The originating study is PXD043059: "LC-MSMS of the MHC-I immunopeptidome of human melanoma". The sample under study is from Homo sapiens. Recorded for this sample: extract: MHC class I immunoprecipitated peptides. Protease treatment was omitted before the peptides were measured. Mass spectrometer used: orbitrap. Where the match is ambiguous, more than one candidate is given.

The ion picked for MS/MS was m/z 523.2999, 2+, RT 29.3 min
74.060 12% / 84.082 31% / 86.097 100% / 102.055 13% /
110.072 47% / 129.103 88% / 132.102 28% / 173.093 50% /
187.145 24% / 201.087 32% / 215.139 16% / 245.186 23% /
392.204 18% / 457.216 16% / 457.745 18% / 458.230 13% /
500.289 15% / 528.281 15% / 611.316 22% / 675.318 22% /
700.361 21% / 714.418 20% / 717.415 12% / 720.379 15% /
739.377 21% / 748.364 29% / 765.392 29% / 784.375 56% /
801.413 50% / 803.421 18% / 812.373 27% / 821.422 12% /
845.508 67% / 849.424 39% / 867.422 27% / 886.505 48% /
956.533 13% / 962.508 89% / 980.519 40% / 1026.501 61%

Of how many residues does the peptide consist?
Length: 9 residues.

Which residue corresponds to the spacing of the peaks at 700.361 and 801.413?
The spacing comes out at 101.052. That corresponds to threonine (T), residue mass 101.048.

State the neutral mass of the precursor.
From (m/z − 1.00728) × 2 we get 1044.585 Da.

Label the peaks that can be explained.
132.102 = y1, 245.186 = y2, 717.415 = y6, 845.508 = y7, 201.087 = b2, 458.230 = b4, 700.361 = b6, 801.413 = b7, 457.745 = b8++, 956.533 = y8-H2O, 784.375 = b7-NH3, 392.204 = b7-H2O++, 173.093 = a2, 74.060 = imm. T, 84.082 = imm. K-NH3, 86.097 = imm. L/I, 102.055 = imm. E

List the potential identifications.
#1 AEKENKTII, 0.99

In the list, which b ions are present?
b2, b4, b6, b7 and b8.